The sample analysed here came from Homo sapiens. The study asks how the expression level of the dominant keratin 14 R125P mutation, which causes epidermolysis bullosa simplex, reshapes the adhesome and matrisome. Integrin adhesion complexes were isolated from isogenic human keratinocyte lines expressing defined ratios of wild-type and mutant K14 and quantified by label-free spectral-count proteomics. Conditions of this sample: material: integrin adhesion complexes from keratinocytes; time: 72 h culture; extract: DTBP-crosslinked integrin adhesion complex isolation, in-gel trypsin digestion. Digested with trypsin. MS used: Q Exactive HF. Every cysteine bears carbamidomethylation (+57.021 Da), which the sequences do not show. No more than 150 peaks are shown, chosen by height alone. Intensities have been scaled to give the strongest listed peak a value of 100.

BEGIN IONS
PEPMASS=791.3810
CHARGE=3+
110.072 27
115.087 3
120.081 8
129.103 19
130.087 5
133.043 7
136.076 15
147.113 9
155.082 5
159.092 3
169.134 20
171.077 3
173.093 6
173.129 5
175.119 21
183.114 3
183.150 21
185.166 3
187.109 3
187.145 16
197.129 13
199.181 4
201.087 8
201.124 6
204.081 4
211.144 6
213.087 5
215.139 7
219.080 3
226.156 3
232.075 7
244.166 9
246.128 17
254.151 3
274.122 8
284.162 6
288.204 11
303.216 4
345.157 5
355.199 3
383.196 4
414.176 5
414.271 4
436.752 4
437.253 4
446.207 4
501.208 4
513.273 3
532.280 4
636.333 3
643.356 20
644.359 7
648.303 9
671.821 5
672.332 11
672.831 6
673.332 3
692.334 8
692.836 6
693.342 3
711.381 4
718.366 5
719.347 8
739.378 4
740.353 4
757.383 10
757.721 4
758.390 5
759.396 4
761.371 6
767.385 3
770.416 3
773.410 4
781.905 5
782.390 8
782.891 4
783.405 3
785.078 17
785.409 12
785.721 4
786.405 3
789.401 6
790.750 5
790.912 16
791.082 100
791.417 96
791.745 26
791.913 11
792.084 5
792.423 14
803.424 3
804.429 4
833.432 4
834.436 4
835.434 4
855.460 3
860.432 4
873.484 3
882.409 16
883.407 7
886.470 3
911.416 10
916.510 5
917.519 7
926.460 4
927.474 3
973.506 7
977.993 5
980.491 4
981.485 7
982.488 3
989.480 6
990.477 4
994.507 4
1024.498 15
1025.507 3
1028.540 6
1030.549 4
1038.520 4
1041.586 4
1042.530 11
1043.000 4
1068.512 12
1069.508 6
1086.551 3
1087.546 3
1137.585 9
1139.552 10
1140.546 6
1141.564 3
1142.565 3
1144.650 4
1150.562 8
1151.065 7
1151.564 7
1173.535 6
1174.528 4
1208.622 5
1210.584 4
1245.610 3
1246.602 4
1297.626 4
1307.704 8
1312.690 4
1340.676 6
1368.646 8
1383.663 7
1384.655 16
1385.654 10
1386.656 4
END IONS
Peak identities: imm. H (110.072), imm. F (120.081), imm. C(cam) (133.043), imm. Y (136.076), imm. W (159.092), y1 (175.119), b3 (414.176), b4 (501.208), y4 (532.280), y11^2 (692.334), y11^2 iso1 (692.836), y11^2 iso2 (693.342), y5 (718.366), b6 (761.371), y6 (789.401), b7 (860.432), y7 (926.460), b8 (989.480), b8 iso1 (990.477), b9-H2O (1068.512), b9-H2O iso1 (1069.508), y9 (1173.535), y11 (1383.663)
Best candidate: [Acetyl]-AYHSFLVEPISCHAWNKDR (99%)
Formula: C107H154N30O30S
Calculated mass: 2371.1168 Da
Explained intensity: 15%
Bond coverage: 11 of 18
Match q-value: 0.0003
Protein's organism: Homo sapiens
Residues whose order the peaks leave open: A1-H3, F5-L6, P9-I10, S11-C12, N16-D18